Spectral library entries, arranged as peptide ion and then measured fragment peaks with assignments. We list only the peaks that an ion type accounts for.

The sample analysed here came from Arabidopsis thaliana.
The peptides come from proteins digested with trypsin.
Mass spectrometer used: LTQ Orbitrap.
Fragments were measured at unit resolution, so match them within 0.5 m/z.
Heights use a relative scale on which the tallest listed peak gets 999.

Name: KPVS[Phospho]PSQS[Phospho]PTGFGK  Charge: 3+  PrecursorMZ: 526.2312
338.29|35[y7-H3PO4(2+)] 451.41|24[y8(2+)]
494.01|999[parent-H3PO4(3+)] 606.33|34[y6]
607.25|14[y6 isotope]
Estimated confidence: 95%

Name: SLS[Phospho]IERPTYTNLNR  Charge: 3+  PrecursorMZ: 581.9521
201.17|54[b2] 402.40|21[y3]
482.76|99[b8(2+)] 489.98|67[y8(2+)]
512.18|18[b5-H3PO4] 516.30|42[y4]
549.45|699[parent-H3PO4(3+)] 564.41|65[b9(2+)]
567.95|114[y9(2+)] 614.78|23[b10(2+)]
617.45|52[y5] 632.53|339[y10(2+)]
679.68|33[b12-H3PO4(2+)] 689.10|124[y11(2+)]
723.61|591[y12-H3PO4(2+)] 763.69|96[y12-H2O(2+) or y12-NH3(2+)]
766.32|52[b6] 772.52|999[y12(2+)]
Estimated confidence: 99%